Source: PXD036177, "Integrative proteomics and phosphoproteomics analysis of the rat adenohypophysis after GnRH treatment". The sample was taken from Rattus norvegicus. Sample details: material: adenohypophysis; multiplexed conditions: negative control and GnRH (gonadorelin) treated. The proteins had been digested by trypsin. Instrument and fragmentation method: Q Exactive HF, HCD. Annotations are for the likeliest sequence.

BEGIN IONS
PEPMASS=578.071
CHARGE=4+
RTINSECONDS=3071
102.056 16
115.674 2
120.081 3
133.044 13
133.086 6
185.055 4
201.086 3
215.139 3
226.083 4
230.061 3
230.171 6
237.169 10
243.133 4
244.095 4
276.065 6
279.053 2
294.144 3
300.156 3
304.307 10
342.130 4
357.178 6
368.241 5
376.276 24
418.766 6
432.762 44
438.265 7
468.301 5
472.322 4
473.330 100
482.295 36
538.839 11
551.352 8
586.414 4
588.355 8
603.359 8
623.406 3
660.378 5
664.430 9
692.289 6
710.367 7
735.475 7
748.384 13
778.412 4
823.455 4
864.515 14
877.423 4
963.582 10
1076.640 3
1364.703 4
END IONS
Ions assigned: {"y1": 376.28, "y2": 473.33, "y2 2+": 237.17, "y3": 588.36, "y4": 748.38, "y5": 877.42, "b2": 438.27, "b3": 551.35, "b4": 664.43, "b5": 735.48, "b5 2+": 368.24, "b6": 864.52, "b6 2+": 432.76, "b7": 963.58, "b7 2+": 482.30, "b8 2+": 538.84, "b9 2+": 603.36, "b10 2+": 660.38, "int AE": 201.09, "int IE-CO": 215.14, "int EN-H2O": 226.08, "int IE": 243.13, "int EN": 244.10, "int C(cam)D": 276.07, "int AEV": 300.16, "int IEN": 357.18, "imm. E": 102.06, "imm. C(cam)": 133.04, "whole tag": 230.17}
Matches:
#1 (tmt)-AHLLAEVIENLEC(cam)DPK(tmt), very high
Mods: a TMT 6/10/11-plex tag on the N-terminus, carbamidomethylation on C13 and a TMT 6/10/11-plex tag on K16
Elemental formula: C96[13C]8H171N23[15N]2O31S
Calculated monoisotopic mass: 2308.2503 Da
Matched intensity: 82%
Bond coverage: 14 of 15
Taxon: Rattus norvegicus
Stretches of unproven order: A1-H2